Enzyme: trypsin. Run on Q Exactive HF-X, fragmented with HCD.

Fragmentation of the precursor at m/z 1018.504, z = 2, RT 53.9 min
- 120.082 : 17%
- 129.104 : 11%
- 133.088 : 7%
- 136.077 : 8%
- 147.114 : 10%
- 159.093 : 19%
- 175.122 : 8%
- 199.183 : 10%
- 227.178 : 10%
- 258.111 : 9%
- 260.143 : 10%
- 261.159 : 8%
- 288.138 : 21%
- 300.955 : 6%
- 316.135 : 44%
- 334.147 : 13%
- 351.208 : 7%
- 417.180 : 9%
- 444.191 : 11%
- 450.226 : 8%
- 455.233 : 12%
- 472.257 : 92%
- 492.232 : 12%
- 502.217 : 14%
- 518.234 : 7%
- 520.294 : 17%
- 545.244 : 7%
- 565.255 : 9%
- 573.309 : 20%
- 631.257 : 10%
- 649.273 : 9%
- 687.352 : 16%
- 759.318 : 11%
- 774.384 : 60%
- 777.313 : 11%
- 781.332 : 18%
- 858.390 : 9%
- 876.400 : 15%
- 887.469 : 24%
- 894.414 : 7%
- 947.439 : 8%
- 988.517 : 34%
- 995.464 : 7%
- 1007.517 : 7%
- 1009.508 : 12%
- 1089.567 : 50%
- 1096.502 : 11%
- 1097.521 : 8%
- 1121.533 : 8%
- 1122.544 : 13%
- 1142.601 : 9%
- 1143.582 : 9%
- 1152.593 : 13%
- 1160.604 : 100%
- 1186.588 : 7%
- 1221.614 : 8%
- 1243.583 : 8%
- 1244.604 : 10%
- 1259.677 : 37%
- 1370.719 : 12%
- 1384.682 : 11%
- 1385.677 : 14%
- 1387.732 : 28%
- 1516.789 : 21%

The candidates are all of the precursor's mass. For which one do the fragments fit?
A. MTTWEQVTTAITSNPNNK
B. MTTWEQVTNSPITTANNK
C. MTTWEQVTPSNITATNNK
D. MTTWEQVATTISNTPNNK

Answer: D, MTTWEQVATTISNTPNNK. Tally of matched b and y ions: 13 for A, 10 for B, 10 for C and 17 for D.

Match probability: 0.99
Fragment assignments:
129.104  y1-H2O
147.114  y1
159.093  immonium W
258.111  int EQ
260.143  int TW-CO
261.159  y2
288.138  int TW
316.135  b3-H2O
334.147  b3
417.180  int TWE
444.191  int WEQ
455.233  y4-NH3
472.257  y4
502.217  b4-H2O
518.234  int TTWE
545.244  int TWEQ
573.309  y5
631.257  b5-H2O
649.273  b5
687.352  y6
759.318  b6-H2O
774.384  y7
858.390  b7-H2O
876.400  b7
887.469  y8
947.439  b8
988.517  y9
1089.567  y10
1142.601  y11-H2O
1143.582  y11-NH3
1160.604  y11
1244.604  b11-H2O
1259.677  y12
1370.719  y13-NH3
1387.732  y13
1516.789  y14